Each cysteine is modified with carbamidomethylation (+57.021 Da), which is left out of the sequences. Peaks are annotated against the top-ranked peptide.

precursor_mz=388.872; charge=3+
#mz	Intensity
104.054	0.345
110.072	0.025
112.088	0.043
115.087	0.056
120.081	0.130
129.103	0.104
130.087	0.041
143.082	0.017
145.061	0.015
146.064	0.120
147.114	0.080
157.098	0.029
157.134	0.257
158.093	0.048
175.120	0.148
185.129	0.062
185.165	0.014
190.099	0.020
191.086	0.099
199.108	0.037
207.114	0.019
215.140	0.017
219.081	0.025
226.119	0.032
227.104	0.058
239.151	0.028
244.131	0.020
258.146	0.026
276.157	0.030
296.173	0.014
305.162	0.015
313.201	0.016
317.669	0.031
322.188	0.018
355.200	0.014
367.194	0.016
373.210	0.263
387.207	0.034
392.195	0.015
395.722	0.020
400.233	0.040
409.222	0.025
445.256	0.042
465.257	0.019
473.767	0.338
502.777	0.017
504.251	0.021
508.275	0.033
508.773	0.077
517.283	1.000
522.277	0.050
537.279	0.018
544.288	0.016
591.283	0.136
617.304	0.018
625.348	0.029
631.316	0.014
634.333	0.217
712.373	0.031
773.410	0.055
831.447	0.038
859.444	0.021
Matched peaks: [(175.120, "y1 +R"), (322.188, "y2 +F"), (409.222, "y3 +S"), (537.279, "y4 +Q"), (634.333, "y5 +P"), (317.669, "y5++"), (395.722, "y6++ +R"), (445.256, "y7++ +V"), (473.767, "y8++ +G"), (517.283, "y9++ +S"), (219.081, "b2 +MS"), (158.093, "y1-NH3"), (305.162, "y2-NH3"), (392.195, "y3-NH3"), (617.304, "y5-NH3"), (773.410, "y6-NH3"), (387.207, "y6-NH3++"), (465.257, "y8-NH3++"), (508.275, "y9-H2O++"), (508.773, "y9-NH3++"), (191.086, "a2"), (129.103, "internal-GV-CO"), (145.061, "internal-SG"), (157.098, "internal-GV"), (226.119, "internal-PQ"), (244.131, "internal-SGV"), (313.201, "internal-GVR"), (400.233, "internal-SGVR"), (104.054, "imm M"), (112.088, "imm R-NH3"), (120.081, "imm F")]
Peptide: MSGVRPQSFR - 99%
Chemical formula: C49H81N17O14S | Theoretical neutral mass: 1163.5870 Da | Explained intensity: 66% | Protein match: Prolyl 3-hydroxylase 3 (P3H3, Q8IVL6)

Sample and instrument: The biological source of the sample is Homo sapiens. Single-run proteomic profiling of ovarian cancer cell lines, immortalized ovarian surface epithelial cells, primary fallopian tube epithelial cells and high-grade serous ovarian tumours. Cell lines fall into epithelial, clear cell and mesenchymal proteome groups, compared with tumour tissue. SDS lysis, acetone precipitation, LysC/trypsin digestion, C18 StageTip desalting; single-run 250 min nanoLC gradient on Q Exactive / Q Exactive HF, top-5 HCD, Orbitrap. Experimental condition: material: cell line; strain: A2780. Proteolysis was carried out with trypsin. Peptides were fragmented with HCD.